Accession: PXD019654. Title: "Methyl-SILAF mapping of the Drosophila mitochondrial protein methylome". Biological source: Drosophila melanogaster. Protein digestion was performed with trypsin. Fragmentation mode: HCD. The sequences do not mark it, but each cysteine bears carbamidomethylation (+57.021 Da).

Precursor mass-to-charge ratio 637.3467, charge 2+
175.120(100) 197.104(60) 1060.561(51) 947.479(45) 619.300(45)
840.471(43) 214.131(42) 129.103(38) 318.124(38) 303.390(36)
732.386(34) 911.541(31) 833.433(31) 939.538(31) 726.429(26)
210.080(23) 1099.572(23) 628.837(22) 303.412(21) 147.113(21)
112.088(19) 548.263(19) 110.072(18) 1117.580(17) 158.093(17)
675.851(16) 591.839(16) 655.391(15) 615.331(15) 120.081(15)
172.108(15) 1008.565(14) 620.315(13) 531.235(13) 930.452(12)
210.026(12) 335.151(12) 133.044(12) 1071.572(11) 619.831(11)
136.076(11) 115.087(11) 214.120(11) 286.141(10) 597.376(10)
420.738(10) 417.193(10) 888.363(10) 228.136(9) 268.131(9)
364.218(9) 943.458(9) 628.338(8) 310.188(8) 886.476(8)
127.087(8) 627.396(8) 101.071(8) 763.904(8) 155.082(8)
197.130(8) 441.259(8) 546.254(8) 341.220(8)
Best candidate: GRLNTLANVCR
How sure: 99%
PTMs: only the fixed ones
Theoretical neutral mass: 1272.6721 Da
Intensity explained: 65%
Bonds covered: 9 of 10
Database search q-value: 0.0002
Taxon: Drosophila melanogaster
Residues whose order the peaks leave open: G1-R2
Peak labels:
175.120(100)(y1) 197.104(60)(b2-NH3) 1060.561(51)(y9) 947.479(45)(y8) 619.300(45)(y5)
840.471(43)(b8) 214.131(42)(b2) 129.103(38)(?) 318.124(38)(y2-NH3) 303.390(36)(?)
732.386(34)(y6) 911.541(31)(a9) 833.433(31)(y7) 939.538(31)(b9) 726.429(26)(b7)
210.080(23)(?) 1099.572(23)(b10) 628.837(22)(precursor-NH3^2+) 303.412(21)(?) 147.113(21)(?)
112.088(19)(imm. R-NH3) 548.263(19)(y4) 110.072(18)(?) 1117.580(17)(?) 158.093(17)(y1-NH3)
675.851(16)(?) 591.839(16)(?) 655.391(15)(b6) 615.331(15)(?) 120.081(15)(?)
172.108(15)(?) 1008.565(14)(?) 620.315(13)(?) 531.235(13)(y4-NH3) 930.452(12)(y8-NH3)
210.026(12)(?) 335.151(12)(y2) 133.044(12)(imm. C(cam)) 1071.572(11)(a10) 619.831(11)(?)
136.076(11)(?) 115.087(11)(?) 214.120(11)(NV internal) 286.141(10)(?) 597.376(10)(?)
420.738(10)(b8^2+) 417.193(10)(y3-NH3) 888.363(10)(?) 228.136(9)(LN internal) 268.131(9)(?)
364.218(9)(?) 943.458(9)(?) 628.338(8)(precursor-H2O^2+) 310.188(8)(b3-NH3) 886.476(8)(?)
127.087(8)(?) 627.396(8)(a6) 101.071(8)(?) 763.904(8)(?) 155.082(8)(?)
197.130(8)(?) 441.259(8)(b4) 546.254(8)(?) 341.220(8)(?)